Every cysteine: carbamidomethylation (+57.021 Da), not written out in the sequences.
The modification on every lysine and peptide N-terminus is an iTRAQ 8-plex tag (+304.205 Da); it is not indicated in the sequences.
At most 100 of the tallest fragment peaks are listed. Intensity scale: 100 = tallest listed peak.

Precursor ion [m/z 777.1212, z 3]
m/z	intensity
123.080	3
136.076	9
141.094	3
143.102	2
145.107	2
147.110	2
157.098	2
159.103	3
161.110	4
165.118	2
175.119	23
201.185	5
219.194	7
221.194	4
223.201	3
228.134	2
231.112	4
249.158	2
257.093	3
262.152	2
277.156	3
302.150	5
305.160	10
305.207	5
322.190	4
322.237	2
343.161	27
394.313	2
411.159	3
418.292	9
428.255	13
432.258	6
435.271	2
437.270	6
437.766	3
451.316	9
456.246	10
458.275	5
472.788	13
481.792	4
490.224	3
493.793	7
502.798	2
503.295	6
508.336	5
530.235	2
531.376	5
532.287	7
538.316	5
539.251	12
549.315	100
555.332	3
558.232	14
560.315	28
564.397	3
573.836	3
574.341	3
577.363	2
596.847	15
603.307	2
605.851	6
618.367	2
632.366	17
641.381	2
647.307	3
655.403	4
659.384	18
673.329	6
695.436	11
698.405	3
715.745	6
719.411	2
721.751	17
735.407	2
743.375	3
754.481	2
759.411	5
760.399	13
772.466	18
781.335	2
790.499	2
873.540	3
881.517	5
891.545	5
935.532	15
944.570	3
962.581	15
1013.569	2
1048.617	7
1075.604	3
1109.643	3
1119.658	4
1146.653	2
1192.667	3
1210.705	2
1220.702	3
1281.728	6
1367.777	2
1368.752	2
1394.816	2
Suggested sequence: ILGTTTAFTALYLVGAGLSR (confident)
Elemental formula: C100[13C]7H177N26[15N]O30
Explained intensity: 29%
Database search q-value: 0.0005
Protein's organism: Phaeodactylum tricornutum
Measured neutral mass: 2328.342 Da
Stretches of unproven order: G3-T5, G17-L18
What each peak is: y6 at 560.32 | y1 at 175.12 | y8 at 772.47 | y7 at 659.38 | b7 at 962.58 | y9 at 935.53 | b1 at 418.29 | immonium Y at 136.08 | y10 at 1048.62 | b10 at 1281.73 | y5 at 503.30 | y4 at 432.26 | b2 at 531.38 | b6 at 891.55 | y11 at 1119.66 | y12 at 1220.70 | b7-H2O at 944.57 | b8 at 1109.64 | b6-H2O at 873.54 | int. VGA at 228.13 | y2 at 262.15 | y7-H2O at 641.38 | y13 at 1367.78 | b5 at 790.50 | b11 at 1394.82 | b9 at 1210.71

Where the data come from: Biological source: Phaeodactylum tricornutum. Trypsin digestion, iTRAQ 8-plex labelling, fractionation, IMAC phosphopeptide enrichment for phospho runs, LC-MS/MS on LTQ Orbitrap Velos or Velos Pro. Conditions of this sample: material: cells. The protease here was trypsin. The mass spectrometer was LTQ Orbitrap Velos.